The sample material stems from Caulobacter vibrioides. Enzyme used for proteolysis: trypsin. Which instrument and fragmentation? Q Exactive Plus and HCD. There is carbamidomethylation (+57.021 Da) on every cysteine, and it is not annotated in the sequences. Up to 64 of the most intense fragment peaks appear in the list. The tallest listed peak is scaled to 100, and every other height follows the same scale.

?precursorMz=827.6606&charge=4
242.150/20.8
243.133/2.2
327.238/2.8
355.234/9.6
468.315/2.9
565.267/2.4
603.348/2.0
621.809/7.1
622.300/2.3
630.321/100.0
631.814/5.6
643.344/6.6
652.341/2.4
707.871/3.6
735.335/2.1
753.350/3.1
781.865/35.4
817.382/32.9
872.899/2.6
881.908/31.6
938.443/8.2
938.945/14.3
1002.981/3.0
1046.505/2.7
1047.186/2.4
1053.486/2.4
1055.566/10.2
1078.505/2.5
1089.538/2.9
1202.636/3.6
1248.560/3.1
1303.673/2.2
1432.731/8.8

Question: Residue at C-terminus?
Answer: Residue: arginine (R).

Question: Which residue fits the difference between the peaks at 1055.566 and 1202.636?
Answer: The spacing comes out at 147.070. That corresponds to phenylalanine (F), residue mass 147.068.

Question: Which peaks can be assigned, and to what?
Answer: 242.150 b3, 243.133 internal EI, 327.238 a4, 355.234 b4, 468.315 b5, 565.267 y4, 621.809 y10-NH3^2, 630.321 y10^2, 643.344 b13-H2O^2, 652.341 b13^2, 707.871 b14-H2O^2, 753.350 y12^2, 781.865 y13^2, 817.382 y14^2, 872.899 y15-H2O^2, 881.908 y15^2, 938.443 y16^2, 938.945 y16^2+i, 1002.981 y17^2, 1046.505 y28^3, 1053.486 y18^2, 1055.566 b11, 1202.636 b12, 1248.560 y22^2, 1303.673 b13, 1432.731 b14

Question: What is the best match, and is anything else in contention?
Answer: AVALLTDKGADFTEIEAGMDPALRQEMMQR 99%

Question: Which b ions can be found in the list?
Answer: b3, b4, b5, b11, b12, b13 and b14.

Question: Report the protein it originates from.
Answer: Glutaredoxin (CCNA_00872, A0A0H3C4T7), residues 18 to 47.